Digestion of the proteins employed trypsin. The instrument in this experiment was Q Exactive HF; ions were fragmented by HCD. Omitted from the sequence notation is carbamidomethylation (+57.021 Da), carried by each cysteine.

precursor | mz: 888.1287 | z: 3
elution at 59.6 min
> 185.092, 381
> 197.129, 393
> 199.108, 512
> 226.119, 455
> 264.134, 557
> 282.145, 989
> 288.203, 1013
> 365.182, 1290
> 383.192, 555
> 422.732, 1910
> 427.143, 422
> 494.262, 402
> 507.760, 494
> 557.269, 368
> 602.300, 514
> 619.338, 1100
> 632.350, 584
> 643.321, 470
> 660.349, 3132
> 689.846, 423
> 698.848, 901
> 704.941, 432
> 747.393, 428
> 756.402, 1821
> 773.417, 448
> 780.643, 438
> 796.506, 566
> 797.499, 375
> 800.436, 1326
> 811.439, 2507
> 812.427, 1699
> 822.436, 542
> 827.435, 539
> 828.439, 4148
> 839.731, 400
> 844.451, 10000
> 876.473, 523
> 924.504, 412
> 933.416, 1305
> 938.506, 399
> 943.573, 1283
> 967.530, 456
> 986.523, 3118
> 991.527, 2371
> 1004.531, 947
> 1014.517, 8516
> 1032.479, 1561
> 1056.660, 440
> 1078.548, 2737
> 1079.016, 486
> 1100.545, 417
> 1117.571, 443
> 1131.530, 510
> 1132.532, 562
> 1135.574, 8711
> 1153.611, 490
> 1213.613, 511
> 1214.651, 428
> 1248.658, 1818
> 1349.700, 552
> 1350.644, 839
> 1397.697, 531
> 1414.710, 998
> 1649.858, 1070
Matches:
- ERFNLPAWPTTTIGSFPQTTEIR - 99%
Chemical formula: C121H184N32O36
Error: +3.4 ppm
Matched intensity: 67%
Bond coverage: 12 of 22
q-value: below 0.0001
Measured neutral mass: 2661.364 Da
Residues whose order the peaks leave open: E1-L5, P6-A7, P9-T11, T19-E21, I22-R23
Matched peaks:
m/z 844.451: y7
m/z 1135.574: y10
m/z 1014.517: b8
m/z 828.439: b7
m/z 660.349: b5
m/z 986.523: a8
m/z 1078.548: y9
m/z 991.527: y8
m/z 422.732: y7++
m/z 1248.658: y11
m/z 800.436: a7
m/z 619.338: y5
m/z 288.203: y2
m/z 1414.710: b12
m/z 698.848: b12-H2O++
m/z 632.350: a5
m/z 1349.700: y12
m/z 827.435: y7-NH3
m/z 1397.697: b12-NH3
m/z 199.108: int. PT
m/z 507.760: b8++
m/z 643.321: b5-NH3
m/z 226.119: int. PQ
m/z 1117.571: y10-H2O
m/z 747.393: y6